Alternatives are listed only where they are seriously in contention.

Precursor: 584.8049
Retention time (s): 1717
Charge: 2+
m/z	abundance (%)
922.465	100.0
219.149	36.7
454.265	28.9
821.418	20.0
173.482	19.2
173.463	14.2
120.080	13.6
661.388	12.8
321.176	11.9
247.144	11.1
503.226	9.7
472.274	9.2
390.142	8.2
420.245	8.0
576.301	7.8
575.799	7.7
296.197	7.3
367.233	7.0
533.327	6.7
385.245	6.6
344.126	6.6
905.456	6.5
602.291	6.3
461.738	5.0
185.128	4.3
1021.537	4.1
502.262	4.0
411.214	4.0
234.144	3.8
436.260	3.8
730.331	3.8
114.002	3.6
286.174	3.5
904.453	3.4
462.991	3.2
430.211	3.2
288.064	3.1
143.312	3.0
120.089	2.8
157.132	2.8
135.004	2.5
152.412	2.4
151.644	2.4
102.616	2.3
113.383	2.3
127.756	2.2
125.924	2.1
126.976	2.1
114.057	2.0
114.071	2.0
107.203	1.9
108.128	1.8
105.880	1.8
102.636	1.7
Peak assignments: 234.144 y2+ +SK, 321.176 y3+ +S, 420.245 y4+ +V, 533.327 y5+ +I, 661.388 y6+ +Q, 821.418 y7+ +C(cam), 411.214 y7++, 922.465 y8+ +T, 461.738 y8++, 1021.537 y9+ +V, 247.144 b2+ +FV, 904.453 y8-H2O+, 502.262 y9-H2O++, 219.149 a2+, 575.799 parent-H2O++, 390.142 internal-TC(cam)Q, 503.226 internal-TC(cam)QI, 120.080 Imm-F, 576.301 parent-H2O++ isotope
Candidates, best first:
* FVTC(cam)QIVSSK, near certain
PTMs: carbamidomethylation on C4; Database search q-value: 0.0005; Observed mass: 1167.595 Da; Order taken from the database: S9-K10

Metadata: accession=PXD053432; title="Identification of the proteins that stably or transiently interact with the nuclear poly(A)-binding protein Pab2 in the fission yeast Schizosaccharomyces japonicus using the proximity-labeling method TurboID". The sample was sourced from Schizosaccharomyces japonicus. Sample details: material: vegetative cells; genotype: parental strain (untagged); treatment: no bait (parental control); extract: streptavidin enrichment of biotinylated proteins. enzyme=trypsin. Run on Orbitrap Fusion, fragmented with HCD.